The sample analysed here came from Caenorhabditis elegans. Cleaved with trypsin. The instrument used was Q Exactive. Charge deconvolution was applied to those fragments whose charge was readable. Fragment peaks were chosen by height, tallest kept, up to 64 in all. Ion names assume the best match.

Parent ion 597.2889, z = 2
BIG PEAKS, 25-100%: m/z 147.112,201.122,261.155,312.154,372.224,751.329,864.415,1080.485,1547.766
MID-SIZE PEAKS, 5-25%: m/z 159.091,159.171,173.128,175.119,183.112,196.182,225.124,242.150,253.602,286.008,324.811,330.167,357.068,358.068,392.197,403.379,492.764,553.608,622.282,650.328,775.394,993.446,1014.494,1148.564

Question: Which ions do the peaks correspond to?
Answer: 147.11 y1; 261.16 y2; 392.20 y3; 622.28 y5; 751.33 y6; 864.42 y7; 993.45 y8; 1080.49 y9; 201.12 b2; 330.17 b3; 183.11 b2-H2O; 312.15 b3-H2O; 173.13 a2

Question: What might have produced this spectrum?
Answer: ISELETEMNK, 99%

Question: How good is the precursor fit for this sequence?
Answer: We calculate m/z 597.2896, so the error is -1.1 ppm.